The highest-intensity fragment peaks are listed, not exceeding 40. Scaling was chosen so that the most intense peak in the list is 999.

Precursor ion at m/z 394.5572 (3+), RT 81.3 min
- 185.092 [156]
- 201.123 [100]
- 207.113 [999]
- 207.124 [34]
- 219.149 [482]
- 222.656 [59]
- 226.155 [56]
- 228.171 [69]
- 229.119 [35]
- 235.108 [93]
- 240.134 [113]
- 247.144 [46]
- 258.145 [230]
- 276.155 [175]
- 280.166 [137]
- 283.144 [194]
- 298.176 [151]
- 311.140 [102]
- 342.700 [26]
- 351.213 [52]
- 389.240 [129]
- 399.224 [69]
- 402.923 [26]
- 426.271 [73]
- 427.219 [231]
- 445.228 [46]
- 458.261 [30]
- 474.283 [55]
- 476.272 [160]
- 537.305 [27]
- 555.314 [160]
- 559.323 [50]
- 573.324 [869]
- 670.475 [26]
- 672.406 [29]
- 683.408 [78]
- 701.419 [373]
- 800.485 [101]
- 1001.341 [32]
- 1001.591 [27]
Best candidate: AYFVKPSIEK (0.99)
Modified residues: none
Chemical formula: C57H88N12O15
Monoisotopic mass: 1180.6492 Da
Precursor neutral mass: 1180.650 Da
Ions assigned: 185.092 is int(PS) | 201.123 is int(SI) | 207.113 is a2 | 219.149 is int(FV-28) | 226.155 is int(KP) | 228.171 is int(VK) | 235.108 is b2 | 247.144 is int(FV) | 258.145 is y2-18 | 276.155 is y2 | 280.166 is int(PSI-18) | 283.144 is int(YF-28) | 298.176 is int(PSI) | 311.140 is int(YF) | 342.700 is y6-17^2 | 351.213 is y6^2 | 389.240 is y3 | 426.271 is int(KPSI) | 427.219 is int(PSIE) | 458.261 is y4-18 | 474.283 is y8^2 | 476.272 is y4 | 555.314 is y5-18 | 573.324 is y5 | 683.408 is y6-18 | 701.419 is y6 | 800.485 is y7

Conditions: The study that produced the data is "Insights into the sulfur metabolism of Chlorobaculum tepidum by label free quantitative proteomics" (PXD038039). The biological material was derived from Chlorobaculum tepidum TLS. Digestion protease: trypsin. Peptides were fragmented with HCD.